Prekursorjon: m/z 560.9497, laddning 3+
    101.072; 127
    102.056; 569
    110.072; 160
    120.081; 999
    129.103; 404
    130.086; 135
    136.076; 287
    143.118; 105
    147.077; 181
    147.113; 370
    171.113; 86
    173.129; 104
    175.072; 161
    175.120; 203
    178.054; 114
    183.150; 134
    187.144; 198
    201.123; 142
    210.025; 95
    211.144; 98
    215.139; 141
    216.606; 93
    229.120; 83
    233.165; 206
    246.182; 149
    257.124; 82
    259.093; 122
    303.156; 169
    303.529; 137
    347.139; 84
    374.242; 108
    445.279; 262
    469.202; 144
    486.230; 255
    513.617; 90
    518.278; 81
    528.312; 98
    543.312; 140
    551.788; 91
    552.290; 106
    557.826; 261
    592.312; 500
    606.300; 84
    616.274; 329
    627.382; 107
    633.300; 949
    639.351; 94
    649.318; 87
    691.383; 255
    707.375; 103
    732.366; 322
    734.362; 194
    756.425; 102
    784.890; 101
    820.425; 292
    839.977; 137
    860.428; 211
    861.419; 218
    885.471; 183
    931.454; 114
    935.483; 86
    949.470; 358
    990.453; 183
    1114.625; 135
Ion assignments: Imm-Q = 101.072, Imm-E = 102.056, Imm-F = 120.081, y(1)-H2O = 129.103, y(1)-NH3 = 130.086, y(1) = 147.113, internal VE-CO = 201.123, internal VE = 229.120, y(2) = 246.182, internal EE = 259.093, internal M[Oxidation]AQ = 347.139, y(3) = 374.242, y(4) = 445.279, b(4)-NH3 = 469.202, b(4) = 486.230, y(5)-CH4SO = 528.312, y(5) = 592.312, b(5)-NH3 = 616.274, y(6)-CH4SO = 627.382, b(5) = 633.300, y(6) = 691.383, b(6) = 732.366, y(7)-CH4SO = 756.425, y(7) = 820.425, b(7) = 861.419, y(8)-CH4SO = 885.471, y(8)-H2O = 931.454, y(8) = 949.470, b(8) = 990.453
Call: KQDNFVEEVM[Oxidation]AQVK 0.99
PTMs: oxidation on M10
Formula: C72H117N19O25S
Mass error: +5.0 ppm
Intensity explained: 63%
Cleavages seen: 10 of 13
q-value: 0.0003
Protein: Elongation factor Ts (tsf, A0ABT6TH80)

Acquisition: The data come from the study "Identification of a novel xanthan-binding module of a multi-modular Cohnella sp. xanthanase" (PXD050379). Sample organism: Cohnella sp. Sample details: strain: 56 VKM B-36720; genome: JAZDQE000000000; material: culture supernatant (secretome); extract: in-gel tryptic digest. Enzyme: trypsin. Instrument = Q Exactive HF; fragmentation = HCD.